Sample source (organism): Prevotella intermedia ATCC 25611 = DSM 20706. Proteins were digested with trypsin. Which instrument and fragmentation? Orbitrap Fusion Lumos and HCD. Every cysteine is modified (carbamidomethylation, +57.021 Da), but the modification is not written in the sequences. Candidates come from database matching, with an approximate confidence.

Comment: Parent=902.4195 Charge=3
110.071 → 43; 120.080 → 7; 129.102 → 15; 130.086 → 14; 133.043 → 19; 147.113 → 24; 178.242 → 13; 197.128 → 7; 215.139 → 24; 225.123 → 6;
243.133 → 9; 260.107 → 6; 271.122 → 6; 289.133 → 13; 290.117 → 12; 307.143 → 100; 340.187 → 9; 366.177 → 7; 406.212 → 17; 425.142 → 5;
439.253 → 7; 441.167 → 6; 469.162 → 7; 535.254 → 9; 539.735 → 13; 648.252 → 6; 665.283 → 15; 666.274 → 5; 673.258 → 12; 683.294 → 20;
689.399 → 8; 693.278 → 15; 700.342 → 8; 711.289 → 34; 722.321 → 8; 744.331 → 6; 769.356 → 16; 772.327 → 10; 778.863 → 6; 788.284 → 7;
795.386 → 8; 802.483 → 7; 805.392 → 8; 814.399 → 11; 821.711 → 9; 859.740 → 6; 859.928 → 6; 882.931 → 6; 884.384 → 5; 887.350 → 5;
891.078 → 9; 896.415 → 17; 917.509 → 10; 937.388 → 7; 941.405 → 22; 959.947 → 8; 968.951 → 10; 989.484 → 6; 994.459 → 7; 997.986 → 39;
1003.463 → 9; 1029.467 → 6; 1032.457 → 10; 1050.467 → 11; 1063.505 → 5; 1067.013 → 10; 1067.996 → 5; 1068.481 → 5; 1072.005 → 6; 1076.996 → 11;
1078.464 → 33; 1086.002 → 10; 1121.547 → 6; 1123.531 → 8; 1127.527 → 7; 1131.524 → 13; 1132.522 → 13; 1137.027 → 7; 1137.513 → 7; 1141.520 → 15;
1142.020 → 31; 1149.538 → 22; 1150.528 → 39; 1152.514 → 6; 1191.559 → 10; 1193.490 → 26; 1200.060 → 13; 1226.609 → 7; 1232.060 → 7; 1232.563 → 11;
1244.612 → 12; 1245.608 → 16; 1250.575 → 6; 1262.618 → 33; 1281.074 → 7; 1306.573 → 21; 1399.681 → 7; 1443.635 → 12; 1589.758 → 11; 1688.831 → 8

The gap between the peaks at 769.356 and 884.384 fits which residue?
The interval measures 115.028 and matches aspartate (D), residue mass 115.027.

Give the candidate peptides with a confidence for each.
ELGCNHPEIVLHLDHGDSFEVCK
Certainty: almost certain

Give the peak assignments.
147.113 → y1
307.143 → y2
406.212 → y3
535.254 → y4
769.356 → y6
884.384 → y7
941.405 → y8
1078.464 → y9
539.735 → y9^2
1193.490 → y10
1306.573 → y11
1443.635 → y12
722.321 → y12^2
778.863 → y13^2
997.986 → y17^2
1123.531 → y19^2
1232.060 → y21^2
821.711 → y21^3
243.133 → b2
711.289 → b6
937.388 → b8
1050.467 → b9
1149.538 → b10
1262.618 → b11
1399.681 → b12
700.342 → b12^2
814.399 → b14^2
882.931 → b15^2
968.951 → b17^2
1086.002 → b19^2
1150.528 → b20^2
1200.060 → b21^2
129.102 → y1-H2O
130.086 → y1-NH3
289.133 → y2-H2O
290.117 → y2-NH3
225.123 → b2-H2O
693.278 → b6-H2O
1032.457 → b9-H2O
1131.524 → b10-H2O
1244.612 → b11-H2O
805.392 → b14-H2O^2
959.947 → b17-H2O^2
1003.463 → b18-H2O^2
1076.996 → b19-H2O^2
1141.520 → b20-H2O^2
1142.020 → b20-NH3^2
215.139 → a2
683.294 → a6
1121.547 → a10
896.415 → p-H2O^3
260.107 → int. VC
340.187 → int. PEI
366.177 → int. HLD
425.142 → int. DHGD
439.253 → int. PEIV
469.162 → int. GCNH
689.399 → int. PEIVLH
110.071 → H immonium
120.080 → F immonium
133.043 → C(cam) immonium
1132.522 → b10-H2O 13C
1232.563 → y21^2 13C
1245.608 → b11-H2O 13C